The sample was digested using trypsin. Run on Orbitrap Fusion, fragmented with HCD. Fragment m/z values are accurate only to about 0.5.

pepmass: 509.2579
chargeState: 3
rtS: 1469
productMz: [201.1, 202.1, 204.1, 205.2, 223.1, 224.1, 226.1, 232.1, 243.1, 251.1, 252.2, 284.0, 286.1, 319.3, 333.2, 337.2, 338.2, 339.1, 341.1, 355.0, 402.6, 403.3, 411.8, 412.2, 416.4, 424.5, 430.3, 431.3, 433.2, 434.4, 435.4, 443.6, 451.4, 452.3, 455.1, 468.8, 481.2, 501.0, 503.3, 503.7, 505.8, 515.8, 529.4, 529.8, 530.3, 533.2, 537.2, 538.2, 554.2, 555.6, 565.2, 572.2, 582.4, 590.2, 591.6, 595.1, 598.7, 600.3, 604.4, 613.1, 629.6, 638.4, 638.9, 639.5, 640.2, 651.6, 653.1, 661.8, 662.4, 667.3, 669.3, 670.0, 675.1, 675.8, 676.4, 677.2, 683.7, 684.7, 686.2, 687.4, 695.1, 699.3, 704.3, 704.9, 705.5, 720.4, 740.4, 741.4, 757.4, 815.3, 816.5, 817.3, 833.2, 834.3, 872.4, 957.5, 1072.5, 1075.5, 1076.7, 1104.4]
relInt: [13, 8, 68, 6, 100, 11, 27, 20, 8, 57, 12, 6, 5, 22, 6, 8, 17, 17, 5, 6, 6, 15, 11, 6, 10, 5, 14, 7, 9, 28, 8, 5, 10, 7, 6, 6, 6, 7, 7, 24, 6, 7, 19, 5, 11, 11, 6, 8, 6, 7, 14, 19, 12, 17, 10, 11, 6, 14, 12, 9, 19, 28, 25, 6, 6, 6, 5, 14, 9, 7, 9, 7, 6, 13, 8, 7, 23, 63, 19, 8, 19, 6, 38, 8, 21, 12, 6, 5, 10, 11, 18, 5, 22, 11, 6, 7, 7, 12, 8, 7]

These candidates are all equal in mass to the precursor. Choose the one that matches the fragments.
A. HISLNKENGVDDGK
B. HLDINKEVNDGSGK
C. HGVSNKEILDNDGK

A, which is HISLNKENGVDDGK. Looking at matched b and y ions, we get 22 for A, 10 for B and 8 for C.

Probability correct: 0.99
Peak labels:
204.1 y2+
223.1 a2+
226.1 b4++
251.1 b2+
319.3 y3+
338.2 b3+
411.8 b7++
433.2 b4-H2O+
451.4 b4+
468.8 b8++
481.2 y9++
533.2 y5+
565.2 b5+
572.2 y6-H2O+
590.2 y6+
595.1 y11++ or b11-H2O++
604.4 b11++
638.4 y12++
661.8 b12++
676.4 b6-NH3+
695.1 y13++
704.3 y7+
833.2 y8+
834.3 y8+ isotope
1075.5 y10+